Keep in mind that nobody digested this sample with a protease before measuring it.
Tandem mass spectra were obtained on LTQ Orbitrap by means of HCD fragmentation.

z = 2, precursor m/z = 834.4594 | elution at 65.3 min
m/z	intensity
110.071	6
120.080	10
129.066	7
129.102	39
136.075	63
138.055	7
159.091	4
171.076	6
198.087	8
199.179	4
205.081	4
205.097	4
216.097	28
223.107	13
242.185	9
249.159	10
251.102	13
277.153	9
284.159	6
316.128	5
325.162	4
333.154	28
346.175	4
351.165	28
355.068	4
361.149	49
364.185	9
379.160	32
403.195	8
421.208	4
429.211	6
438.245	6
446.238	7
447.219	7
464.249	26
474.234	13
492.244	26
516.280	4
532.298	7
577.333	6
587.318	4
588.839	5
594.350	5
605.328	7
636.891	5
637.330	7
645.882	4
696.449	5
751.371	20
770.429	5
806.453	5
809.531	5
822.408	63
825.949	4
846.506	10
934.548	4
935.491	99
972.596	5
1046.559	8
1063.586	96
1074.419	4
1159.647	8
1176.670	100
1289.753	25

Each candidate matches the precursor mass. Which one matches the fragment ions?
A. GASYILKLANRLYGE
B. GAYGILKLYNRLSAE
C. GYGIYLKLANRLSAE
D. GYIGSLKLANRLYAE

Chosen: A (GASYILKLANRLYGE). Matched fragment ions of the b and y series: 18 for A, 2 for B, 0 for C and 0 for D.

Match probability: 0.99
Explained peaks:
m/z 205.081: y2
m/z 637.330: y5
m/z 751.371: y6
m/z 822.408: y7
m/z 935.491: y8
m/z 1063.586: y9
m/z 532.298: y9 2+
m/z 1176.670: y10
m/z 588.839: y10 2+
m/z 1289.753: y11
m/z 770.429: y13 2+
m/z 129.066: b2
m/z 216.097: b3
m/z 379.160: b4
m/z 492.244: b5
m/z 605.328: b6
m/z 846.506: b8
m/z 594.350: b11 2+
m/z 403.195: y7-NH3 2+
m/z 1046.559: y9-NH3
m/z 1159.647: y10-NH3
m/z 198.087: b3-H2O
m/z 361.149: b4-H2O
m/z 474.234: b5-H2O
m/z 587.318: b6-H2O
m/z 351.165: a4
m/z 464.249: a5
m/z 577.333: a6
m/z 825.949: p-NH3 2+
m/z 223.107: internal SY-CO
m/z 242.185: internal LK
m/z 249.159: internal YI-CO
m/z 251.102: internal SY
m/z 277.153: internal YI
m/z 346.175: internal SYI-H2O
m/z 364.185: internal SYI
m/z 136.075: imm Y